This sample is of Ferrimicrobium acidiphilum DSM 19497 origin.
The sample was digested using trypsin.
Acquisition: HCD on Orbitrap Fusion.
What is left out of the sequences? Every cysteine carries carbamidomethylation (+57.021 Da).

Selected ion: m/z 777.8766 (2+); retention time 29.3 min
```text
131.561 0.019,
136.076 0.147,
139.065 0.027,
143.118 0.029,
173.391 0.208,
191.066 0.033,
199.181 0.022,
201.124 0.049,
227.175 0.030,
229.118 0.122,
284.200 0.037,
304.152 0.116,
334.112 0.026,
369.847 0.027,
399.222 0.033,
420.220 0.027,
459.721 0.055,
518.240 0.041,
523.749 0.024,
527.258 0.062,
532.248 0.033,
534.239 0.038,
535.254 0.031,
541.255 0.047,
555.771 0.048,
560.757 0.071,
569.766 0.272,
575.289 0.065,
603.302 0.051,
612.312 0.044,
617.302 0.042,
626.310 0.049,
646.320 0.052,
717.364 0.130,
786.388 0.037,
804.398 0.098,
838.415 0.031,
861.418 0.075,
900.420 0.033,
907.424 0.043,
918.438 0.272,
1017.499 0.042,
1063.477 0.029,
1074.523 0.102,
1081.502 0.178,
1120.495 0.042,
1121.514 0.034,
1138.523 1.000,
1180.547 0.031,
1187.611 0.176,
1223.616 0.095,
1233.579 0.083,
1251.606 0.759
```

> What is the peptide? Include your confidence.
{"KAIM[Oxidation]DAASGGYGLIDG": 0.99}

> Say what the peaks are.
191.066 = y_2, 304.152 = y_3, 575.289 = b_5, 646.320 = b_6, 717.364 = b_7, 804.398 = b_8, 861.418 = b_9, 918.438 = b_10, 459.721 = b_10^2, 1081.502 = b_11, 541.255 = b_11^2, 1138.523 = b_12, 569.766 = b_12^2, 1251.606 = b_13, 626.310 = b_13^2, 399.222 = y_4-H2O, 786.388 = b_8-H2O, 900.420 = b_10-H2O, 1017.499 = b_11-CH4SO, 532.248 = b_11-H2O^2, 1074.523 = b_12-CH4SO, 560.757 = b_12-H2O^2, 1187.611 = b_13-CH4SO, 617.302 = b_13-H2O^2, 1223.616 = a_13, 199.181 = LI-CO internal, 201.124 = ID-CO internal, 227.175 = LI internal, 229.118 = ID internal, 284.200 = GLI internal, 136.076 = imm Y